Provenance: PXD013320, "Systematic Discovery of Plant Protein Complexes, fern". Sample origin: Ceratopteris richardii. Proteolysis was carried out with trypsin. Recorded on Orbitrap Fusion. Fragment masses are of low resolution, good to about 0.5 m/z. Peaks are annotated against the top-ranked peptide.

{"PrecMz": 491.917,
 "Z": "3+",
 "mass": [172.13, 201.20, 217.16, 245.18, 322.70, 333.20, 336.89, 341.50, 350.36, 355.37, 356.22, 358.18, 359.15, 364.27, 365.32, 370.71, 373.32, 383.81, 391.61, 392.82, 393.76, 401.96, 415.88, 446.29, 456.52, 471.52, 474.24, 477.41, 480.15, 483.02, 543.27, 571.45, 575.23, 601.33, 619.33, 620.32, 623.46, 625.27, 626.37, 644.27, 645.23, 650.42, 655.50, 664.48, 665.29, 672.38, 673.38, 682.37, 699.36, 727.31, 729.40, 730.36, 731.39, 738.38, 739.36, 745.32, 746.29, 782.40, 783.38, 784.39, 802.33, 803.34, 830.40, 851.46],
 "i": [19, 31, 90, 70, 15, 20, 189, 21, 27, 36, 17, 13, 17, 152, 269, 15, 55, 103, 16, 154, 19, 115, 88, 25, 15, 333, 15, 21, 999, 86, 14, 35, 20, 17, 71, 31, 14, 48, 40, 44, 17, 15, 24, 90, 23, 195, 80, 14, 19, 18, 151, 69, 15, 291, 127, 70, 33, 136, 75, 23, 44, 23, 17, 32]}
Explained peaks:
333.20,y2
336.89,y5++
364.27,b6-H2O++
365.32,y6++
373.32,b6++
392.82,b7-H2O++
401.96,b7++
415.88,y7++
446.29,y3
571.45,b10++
644.27,b5
645.23,b5 isotope
664.48,b11++
672.38,y5
673.38,y5 isotope
729.40,y6
730.36,y6 isotope
745.32,b6
746.29,b6 isotope
802.33,b7
803.34,b7 isotope
Top hit: IHYETTGPELWK
Est. probability: 50%
Not ruled out: IHYETTGPEIWK [50%]
Observed mass: 1472.729 Da